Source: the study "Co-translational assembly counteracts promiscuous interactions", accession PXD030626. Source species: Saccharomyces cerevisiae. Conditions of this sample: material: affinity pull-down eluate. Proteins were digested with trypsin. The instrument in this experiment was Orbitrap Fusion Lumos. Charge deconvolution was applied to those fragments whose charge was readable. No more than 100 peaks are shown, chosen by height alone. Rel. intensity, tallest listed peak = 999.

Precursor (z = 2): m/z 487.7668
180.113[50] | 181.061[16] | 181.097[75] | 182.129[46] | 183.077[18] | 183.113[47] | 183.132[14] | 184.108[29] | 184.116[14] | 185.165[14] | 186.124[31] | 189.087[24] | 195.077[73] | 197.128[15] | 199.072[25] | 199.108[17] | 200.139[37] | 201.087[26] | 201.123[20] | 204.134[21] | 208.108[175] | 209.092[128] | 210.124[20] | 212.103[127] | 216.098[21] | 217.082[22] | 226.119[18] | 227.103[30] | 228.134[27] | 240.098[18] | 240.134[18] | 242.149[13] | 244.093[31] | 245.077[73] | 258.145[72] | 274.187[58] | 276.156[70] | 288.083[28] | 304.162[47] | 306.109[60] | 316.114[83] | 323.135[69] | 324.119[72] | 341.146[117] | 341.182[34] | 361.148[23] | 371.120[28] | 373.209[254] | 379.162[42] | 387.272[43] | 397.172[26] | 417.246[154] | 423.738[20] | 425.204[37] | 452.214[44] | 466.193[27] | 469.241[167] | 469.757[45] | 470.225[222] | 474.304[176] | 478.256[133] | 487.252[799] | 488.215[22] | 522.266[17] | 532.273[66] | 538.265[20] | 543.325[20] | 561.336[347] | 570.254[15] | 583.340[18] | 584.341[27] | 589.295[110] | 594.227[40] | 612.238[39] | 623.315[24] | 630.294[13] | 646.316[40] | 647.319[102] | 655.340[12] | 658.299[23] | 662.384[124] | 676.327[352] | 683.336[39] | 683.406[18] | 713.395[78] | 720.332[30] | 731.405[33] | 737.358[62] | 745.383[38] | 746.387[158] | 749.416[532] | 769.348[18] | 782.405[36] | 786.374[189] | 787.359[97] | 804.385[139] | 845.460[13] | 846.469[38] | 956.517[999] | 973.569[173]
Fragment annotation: y2 at 274.187, y3 at 387.272, y4 at 474.304, y5 at 561.336, y6 at 662.384, y7 at 749.416, y8 at 846.469, y8 2+ at 423.738, b2 at 226.119, y5-H2O at 543.325, y7-H2O at 731.405, b2-H2O at 208.108, b2-NH3 at 209.092, b4-NH3 at 397.172, b6-H2O at 570.254, b7-H2O at 683.336, b8-H2O at 782.405
ID: QPSTSSLVR
How sure: secure, 99%
Other candidates: none found
Formula: C40H71N13O15; Intensity explained: 22%; Organism: Saccharomyces cerevisiae; Observed mass: 973.519 Da